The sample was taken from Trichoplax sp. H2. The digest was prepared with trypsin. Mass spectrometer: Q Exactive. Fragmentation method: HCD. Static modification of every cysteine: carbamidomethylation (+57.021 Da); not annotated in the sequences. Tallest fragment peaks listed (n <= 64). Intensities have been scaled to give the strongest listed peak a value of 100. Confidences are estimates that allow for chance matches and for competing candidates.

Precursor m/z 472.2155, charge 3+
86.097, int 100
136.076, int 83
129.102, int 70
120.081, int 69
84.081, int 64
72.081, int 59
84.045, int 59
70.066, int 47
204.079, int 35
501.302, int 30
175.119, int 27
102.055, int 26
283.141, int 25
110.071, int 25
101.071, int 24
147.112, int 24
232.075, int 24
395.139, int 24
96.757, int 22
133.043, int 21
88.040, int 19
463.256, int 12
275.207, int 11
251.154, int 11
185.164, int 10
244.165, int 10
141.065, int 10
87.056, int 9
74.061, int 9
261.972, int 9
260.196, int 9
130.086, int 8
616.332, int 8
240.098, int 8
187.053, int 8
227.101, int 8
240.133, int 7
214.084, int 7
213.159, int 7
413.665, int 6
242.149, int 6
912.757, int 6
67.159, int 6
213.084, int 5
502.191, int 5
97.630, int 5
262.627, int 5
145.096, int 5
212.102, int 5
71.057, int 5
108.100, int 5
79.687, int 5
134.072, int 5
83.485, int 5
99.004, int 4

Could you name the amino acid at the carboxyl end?
Lysine, written K.

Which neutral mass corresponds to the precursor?
M = (m/z − 1.00728) × 3 = 1413.625 Da.

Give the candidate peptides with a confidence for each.
CAYFEQDPEKK (99%)

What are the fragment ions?
136.076 -> Y immonium, 129.102 -> y1-H2O, 120.081 -> F immonium, 84.081 -> K-NH3 immonium, 84.045 -> E-H2O immonium, 70.066 -> P immonium, 204.079 -> a2, 501.302 -> y4, 102.055 -> E immonium, 101.071 -> Q immonium, 147.112 -> y1, 232.075 -> b2, 395.139 -> b3, 133.043 -> a1, 88.040 -> D immonium, 275.207 -> y2, 251.154 -> y4 2+, 74.061 -> y1 2+, 130.086 -> y1-NH3, 616.332 -> y5, 242.149 -> y4-H2O 2+

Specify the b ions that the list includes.
b2 and b3.

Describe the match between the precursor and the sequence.
The calculated m/z comes out at 472.2151, for an error of +0.9 ppm.

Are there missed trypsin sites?
1 missed, following K10.